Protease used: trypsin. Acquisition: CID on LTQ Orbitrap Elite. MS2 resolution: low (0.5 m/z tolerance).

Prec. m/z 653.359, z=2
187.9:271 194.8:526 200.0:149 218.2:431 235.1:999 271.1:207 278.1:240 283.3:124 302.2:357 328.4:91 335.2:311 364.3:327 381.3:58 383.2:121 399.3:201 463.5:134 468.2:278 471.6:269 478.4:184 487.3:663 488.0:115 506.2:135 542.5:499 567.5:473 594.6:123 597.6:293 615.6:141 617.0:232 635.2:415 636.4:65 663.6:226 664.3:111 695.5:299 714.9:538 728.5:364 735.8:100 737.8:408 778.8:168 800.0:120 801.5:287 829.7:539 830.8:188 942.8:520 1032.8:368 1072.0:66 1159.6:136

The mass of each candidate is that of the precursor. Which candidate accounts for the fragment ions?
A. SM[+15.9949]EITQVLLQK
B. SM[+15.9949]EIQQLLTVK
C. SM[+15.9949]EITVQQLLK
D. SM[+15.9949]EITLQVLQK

Answer: D (SM[+15.9949]EITLQVLQK). b and y ion matches: 8 for A, 7 for B, 8 for C and 10 for D.

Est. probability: 99%
Matched peaks: 235.1 [b2], 364.3 [b3], 487.3 [y4], 615.6 [y5], 728.5 [y6], 801.5 [b7-H2O], 829.7 [y7], 830.8 [y7 13C], 942.8 [y8], 1072.0 [y9], 1159.6 [b10]